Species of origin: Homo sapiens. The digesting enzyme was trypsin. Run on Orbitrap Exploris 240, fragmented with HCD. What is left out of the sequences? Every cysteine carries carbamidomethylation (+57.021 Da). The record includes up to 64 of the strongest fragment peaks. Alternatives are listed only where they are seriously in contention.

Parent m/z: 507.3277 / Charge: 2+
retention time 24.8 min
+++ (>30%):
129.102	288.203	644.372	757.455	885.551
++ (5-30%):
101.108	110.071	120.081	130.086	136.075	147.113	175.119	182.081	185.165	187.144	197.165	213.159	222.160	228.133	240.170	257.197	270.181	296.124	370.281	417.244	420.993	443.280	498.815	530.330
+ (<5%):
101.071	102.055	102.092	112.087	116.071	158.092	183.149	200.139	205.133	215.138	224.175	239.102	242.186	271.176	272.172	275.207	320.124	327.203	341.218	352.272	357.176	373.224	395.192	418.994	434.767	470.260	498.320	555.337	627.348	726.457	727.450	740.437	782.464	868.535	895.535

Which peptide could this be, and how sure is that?
KKINLELR, confident

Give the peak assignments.
757.455: y6
644.372: y5
885.551: y7
288.203: y2
175.119: y1
443.280: y7^2
498.815: prec-NH3^2
257.197: b2
101.108: a1
530.330: y4
240.170: b2-NH3
228.133: internal IN
370.281: b3
417.244: y3
627.348: y5-NH3
102.055: imm(E)
158.092: y1-NH3
470.260: internal INLE
434.767: y7-NH3^2
271.176: y2-NH3
352.272: b3-H2O
740.437: y6-NH3
498.320: prec-H2O^2
112.087: imm(R-NH3)
357.176: internal NLE
242.186: internal KI
341.218: internal INL
200.139: internal IN-CO

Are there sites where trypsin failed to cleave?
2 altogether: after K1 and K2.

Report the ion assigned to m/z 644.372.
Peak m/z 644.372 -> y5: the last 5 residues (NLELR), charge 1+.

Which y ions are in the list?
y1, y2, y3, y4, y5, y6 and y7.